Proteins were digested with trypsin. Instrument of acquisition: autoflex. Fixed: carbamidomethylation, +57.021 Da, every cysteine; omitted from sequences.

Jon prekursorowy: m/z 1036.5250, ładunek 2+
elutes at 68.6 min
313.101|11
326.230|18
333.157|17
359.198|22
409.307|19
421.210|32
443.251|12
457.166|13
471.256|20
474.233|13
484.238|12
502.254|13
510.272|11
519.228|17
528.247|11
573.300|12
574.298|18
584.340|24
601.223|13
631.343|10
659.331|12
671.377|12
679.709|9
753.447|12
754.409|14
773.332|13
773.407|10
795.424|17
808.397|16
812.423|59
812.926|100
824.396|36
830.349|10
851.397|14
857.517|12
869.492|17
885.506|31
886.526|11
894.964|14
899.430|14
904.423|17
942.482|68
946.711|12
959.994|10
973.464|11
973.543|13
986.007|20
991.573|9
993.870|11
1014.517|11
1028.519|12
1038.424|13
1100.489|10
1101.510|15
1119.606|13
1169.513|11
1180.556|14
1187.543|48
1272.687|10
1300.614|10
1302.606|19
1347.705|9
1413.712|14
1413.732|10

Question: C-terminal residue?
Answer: R = arginine.

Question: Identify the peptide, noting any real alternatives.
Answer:
- TSPYPIILSFENHVDSPR (firm, 99%)

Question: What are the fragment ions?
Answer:
y3 359.198
y4 474.233
y5 573.300
y7 824.396
y10 1187.543
y11 1300.614
y12 1413.712
y14(2+) 812.423
y16(2+) 942.482
y17(2+) 986.007
b6 659.331
b8 885.506
b10 1119.606
y10-H2O 1169.513
b5-H2O 528.247
b7-H2O 754.409
a6 631.343
a8 857.517
int. PYPI 471.256
int. PYPII 584.340
y14(2+) isotope 812.926

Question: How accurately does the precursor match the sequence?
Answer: The calculated m/z is 1036.5260, so the error is -1.0 ppm.